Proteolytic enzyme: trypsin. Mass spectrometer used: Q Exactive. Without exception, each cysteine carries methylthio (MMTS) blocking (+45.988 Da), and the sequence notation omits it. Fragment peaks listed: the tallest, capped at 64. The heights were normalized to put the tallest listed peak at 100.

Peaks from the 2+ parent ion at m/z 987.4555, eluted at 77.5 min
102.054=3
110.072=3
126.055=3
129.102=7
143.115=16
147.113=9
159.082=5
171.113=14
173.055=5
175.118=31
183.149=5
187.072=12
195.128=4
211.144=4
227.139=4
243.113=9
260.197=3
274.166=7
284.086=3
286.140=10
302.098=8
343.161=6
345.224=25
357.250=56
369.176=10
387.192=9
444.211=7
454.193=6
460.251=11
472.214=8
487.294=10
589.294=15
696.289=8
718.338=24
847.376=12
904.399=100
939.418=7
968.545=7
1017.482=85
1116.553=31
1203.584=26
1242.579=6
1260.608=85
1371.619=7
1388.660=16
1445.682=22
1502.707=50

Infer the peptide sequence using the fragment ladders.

Precursor: m/z 987.4555; charge: 2+; neutral mass: 1972.896 Da.

y ions, from the C-terminus, starting at water plus a proton (19.018):
y1 175.118: +156.100 = R
y3 345.224: +170.106 = tentatively A + V, or G + L/I, order unknown
y4 460.251: +115.027 = D
y5 589.294: +129.043 = E
y6 718.338: +129.044 = E
y7 847.376: +129.038 = E
y8 904.399: +57.023 = G
y9 1017.482: +113.083 = L/I
y10 1116.553: +99.071 = V
y11 1203.584: +87.031 = S
y12 1260.608: +57.024 = G
y13 1388.660: +128.052 = Q
y14 1445.682: +57.022 = G
y15 1502.707: +57.025 = G
Difference between MH+ and the last y ion: 471.20 = a gap of unknown composition

b series from the N-terminal end, starting value H+ (1.007):
b2 171.113: +170.106 = tentatively A + V, or G + L/I, order unknown
b3 286.140: +115.027 = D
b4 343.161: +57.021 = G

Between the cleavages of b 343.161 and y 1502.707, by the precursor mass: 129.04 = E

Combined: [170.106 Da]DGEGGQGSVLGEEED[170.106 Da]R. These steps give only the mass of each gap. L is written for L/I.

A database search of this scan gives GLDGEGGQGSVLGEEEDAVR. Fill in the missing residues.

170.106 = GL (calculated 170.106)
170.106 = AV (calculated 170.106)
Whole peptide: calculated 1972.897 Da, measured 1972.896.

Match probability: 0.99
Matched peaks: 102.054 E immonium; 143.115 a(2); 171.113 b(2); 173.055 int. DG; 175.118 y(1); 187.072 int. GE; 284.086 int. DGE-18; 286.140 b(3); 302.098 int. DGE; 343.161 b(4); 345.224 y(3); 454.193 b(5)-18; 460.251 y(4); 589.294 y(5); 696.289 b(8)-18; 718.338 y(6); 847.376 y(7); 904.399 y(8); 939.418 b(11)-18; 1017.482 y(9); 1116.553 y(10); 1203.584 y(11); 1260.608 y(12); 1388.660 y(13); 1445.682 y(14); 1502.707 y(15)